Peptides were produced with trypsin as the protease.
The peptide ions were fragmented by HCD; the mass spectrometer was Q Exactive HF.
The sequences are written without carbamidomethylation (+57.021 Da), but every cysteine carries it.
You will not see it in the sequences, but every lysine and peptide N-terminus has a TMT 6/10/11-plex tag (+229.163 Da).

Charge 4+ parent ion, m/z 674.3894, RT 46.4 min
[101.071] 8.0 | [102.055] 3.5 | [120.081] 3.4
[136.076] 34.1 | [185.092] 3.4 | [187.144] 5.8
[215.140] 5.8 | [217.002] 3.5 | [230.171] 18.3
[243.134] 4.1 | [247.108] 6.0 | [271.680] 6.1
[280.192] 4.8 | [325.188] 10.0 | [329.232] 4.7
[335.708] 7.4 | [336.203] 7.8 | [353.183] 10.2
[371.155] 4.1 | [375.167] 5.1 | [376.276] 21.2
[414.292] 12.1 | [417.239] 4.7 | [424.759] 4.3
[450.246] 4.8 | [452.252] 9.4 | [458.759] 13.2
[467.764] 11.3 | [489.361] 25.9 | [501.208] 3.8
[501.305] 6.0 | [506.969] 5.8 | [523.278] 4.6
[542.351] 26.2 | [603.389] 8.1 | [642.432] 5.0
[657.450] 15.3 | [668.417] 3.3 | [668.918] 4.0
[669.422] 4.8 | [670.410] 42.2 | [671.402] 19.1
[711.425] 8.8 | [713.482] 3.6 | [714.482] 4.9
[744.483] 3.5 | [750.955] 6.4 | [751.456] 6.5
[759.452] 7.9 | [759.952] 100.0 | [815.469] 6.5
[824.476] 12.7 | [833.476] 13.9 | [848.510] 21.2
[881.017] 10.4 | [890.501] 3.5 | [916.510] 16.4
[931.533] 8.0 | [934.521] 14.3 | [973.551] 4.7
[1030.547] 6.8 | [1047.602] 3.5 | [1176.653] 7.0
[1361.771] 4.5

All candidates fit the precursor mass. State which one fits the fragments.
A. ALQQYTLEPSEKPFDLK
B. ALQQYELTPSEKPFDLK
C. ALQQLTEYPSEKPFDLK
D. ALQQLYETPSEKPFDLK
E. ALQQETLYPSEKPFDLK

A - ALQQYTLEPSEKPFDLK.

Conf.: 0.99
Annotation: y1 +K = 376.28, y2 +L = 489.36, y4 +FD = 751.46, y5 +P = 848.51, y5²⁺ = 424.76, y6²⁺ +K = 603.39, y8²⁺ +SE = 711.43, y9²⁺ +P = 759.95, y9³⁺ = 506.97, y10²⁺ +E = 824.48, y11²⁺ +L = 881.02, y12²⁺ +T = 931.53, b2 +AL = 414.29, b3 +Q = 542.35, b4 +Q = 670.41, b5 +Y = 833.48, b6 +T = 934.52, b7 +L = 1047.60, b8 +E = 1176.65, b5-H2O = 815.47, b6-H2O = 916.51, internal-PS = 185.09, internal-TL-CO = 187.14, internal-TL = 215.14, internal-LE = 243.13, imm Q = 101.07, imm E = 102.06, imm F = 120.08, imm Y = 136.08, whole tag = 230.17